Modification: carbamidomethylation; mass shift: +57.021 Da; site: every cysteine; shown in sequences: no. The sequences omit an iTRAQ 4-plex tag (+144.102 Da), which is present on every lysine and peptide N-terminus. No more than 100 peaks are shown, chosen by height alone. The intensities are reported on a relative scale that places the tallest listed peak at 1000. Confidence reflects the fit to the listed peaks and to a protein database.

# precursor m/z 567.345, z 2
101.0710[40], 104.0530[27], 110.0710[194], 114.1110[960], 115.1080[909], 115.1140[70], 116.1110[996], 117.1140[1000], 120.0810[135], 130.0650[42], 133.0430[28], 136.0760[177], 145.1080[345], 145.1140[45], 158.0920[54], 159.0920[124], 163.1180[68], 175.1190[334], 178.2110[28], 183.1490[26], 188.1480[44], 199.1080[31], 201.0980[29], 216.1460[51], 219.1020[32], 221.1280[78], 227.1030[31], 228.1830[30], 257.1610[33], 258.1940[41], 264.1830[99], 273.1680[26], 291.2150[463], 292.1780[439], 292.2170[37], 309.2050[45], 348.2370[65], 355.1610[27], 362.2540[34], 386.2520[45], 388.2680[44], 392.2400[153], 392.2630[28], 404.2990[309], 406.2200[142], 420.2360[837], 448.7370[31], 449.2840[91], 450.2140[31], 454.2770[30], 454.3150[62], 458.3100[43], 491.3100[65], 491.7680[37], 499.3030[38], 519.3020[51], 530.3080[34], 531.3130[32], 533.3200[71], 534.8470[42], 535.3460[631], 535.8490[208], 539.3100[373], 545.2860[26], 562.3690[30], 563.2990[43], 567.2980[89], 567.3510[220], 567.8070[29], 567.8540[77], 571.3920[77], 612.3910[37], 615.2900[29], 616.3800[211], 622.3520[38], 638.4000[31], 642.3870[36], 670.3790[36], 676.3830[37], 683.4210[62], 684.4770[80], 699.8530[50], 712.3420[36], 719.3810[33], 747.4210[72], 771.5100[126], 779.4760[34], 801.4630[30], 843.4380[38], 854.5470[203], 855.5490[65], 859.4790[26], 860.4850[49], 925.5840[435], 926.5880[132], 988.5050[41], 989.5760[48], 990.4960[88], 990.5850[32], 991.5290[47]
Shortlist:
- AM(ox)SIIALVR | 0.90
Modified residues: oxidation on M2 | Elemental formula: C47[13C]3H92N13[15N]O13S | Theoretical neutral mass: 1132.6760 Da | Explained intensity: 49% | Backbone bonds with an ion: 7 of 8 | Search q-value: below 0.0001 | Taxon: Mus musculus | Precursor neutral mass: 1132.675 Da
Fragment annotation: reporter ion = 117.11, reporter ion = 116.11, reporter ion = 114.11, reporter ion = 115.11, precursor-CH4SO^2 = 535.35, tag ion = 145.11, y1 = 175.12, precursor-CH4SO^2 13C = 535.85, y8-CH4SO = 854.55, y7 = 771.51, y6 = 684.48, y5 = 571.39, b6 = 747.42, reporter ion = 115.11, y8-CH4SO 13C = 855.55, b6-CH4SO = 683.42, y1-NH3 = 158.09, b1 = 216.15, b4 = 563.30, y4 = 458.31, b4-CH4SO = 499.30, b5 = 676.38, y2-NH3 = 257.16, b3 = 450.21, M immonium = 104.05, b4-H2O = 545.29

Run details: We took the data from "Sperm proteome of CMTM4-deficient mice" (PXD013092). Sample origin: Mus musculus. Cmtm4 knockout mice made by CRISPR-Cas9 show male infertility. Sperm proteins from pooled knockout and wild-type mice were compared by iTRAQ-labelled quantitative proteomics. Experimental condition: material: sperm; itraq mix: Cmtm4 knockout and wild type. Digestion of the proteins employed trypsin. MS instrument: Q Exactive.